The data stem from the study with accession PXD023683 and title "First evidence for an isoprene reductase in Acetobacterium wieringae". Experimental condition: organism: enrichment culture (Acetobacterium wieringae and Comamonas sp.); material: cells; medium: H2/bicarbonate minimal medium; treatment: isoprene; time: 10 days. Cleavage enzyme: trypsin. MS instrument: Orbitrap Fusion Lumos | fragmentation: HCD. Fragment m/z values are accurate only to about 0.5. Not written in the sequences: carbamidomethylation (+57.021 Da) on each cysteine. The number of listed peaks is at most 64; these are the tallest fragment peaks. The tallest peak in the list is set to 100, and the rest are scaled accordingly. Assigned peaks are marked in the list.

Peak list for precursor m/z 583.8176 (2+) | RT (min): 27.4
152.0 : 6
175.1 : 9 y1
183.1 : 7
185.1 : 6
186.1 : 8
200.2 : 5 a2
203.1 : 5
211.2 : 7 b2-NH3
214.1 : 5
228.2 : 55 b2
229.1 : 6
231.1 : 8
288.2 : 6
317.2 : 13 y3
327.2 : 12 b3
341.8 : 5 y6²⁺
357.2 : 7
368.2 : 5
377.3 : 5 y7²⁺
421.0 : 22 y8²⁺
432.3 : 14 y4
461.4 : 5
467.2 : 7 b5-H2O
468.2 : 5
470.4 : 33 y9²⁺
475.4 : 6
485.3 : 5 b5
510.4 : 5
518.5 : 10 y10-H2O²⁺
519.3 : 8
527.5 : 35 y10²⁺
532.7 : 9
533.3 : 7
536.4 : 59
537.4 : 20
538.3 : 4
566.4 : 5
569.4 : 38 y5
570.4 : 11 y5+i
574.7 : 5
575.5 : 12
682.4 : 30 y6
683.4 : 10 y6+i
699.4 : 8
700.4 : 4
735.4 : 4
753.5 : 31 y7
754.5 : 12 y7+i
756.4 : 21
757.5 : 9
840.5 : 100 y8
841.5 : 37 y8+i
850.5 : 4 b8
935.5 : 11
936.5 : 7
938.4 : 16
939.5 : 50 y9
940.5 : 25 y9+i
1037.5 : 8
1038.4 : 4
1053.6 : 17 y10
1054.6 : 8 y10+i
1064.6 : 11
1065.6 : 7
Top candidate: INVSALHDAAR
Probability correct: 99%
Chemical formula: C49H83N17O16 | Mass error: +0.2 ppm | Share of listed intensity explained: 65% | Precursor neutral mass: 1165.621 Da